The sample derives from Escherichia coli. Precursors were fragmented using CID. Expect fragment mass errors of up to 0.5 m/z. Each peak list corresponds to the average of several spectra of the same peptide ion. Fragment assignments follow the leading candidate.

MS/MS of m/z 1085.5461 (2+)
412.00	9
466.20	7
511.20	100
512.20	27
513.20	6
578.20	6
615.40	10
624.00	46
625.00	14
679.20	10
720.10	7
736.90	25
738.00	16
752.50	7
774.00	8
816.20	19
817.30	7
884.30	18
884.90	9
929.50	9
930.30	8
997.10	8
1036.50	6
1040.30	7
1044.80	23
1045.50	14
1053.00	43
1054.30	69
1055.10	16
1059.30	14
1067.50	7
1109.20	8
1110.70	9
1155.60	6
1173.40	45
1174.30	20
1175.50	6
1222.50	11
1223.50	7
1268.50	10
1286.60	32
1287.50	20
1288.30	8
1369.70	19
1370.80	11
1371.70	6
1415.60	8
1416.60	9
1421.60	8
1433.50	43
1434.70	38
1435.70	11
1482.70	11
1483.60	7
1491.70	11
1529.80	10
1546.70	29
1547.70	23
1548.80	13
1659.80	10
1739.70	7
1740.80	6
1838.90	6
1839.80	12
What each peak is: 412.00 b4, 511.20 b5, 512.20 b5 13C, 578.20 y6, 624.00 b6, 625.00 b6 13C, 679.20 y7, 720.10 b7-17, 774.00 y14(2+), 816.20 y8, 817.30 y8 13C, 884.30 b8, 929.50 y9, 1040.30 y10-18, 1155.60 y11-18, 1173.40 y11, 1174.30 y11 13C, 1268.50 y12-18, 1286.60 y12, 1287.50 y12 13C, 1415.60 y13-18, 1416.60 y13-17, 1433.50 y13, 1434.70 y13 13C, 1491.70 b13, 1546.70 y14, 1547.70 y14 13C, 1659.80 y15, 1739.70 b15, 1838.90 b16
Call: Q(pyro)EGNVILFIDELHTM(ox)VGAGK
ID confidence: high
Elemental formula: C96H152N24O31S
Calculated monoisotopic mass: 2169.0776 Da
From protein: Chaperone protein ClpB (clpB, P63284)
Location: 269-288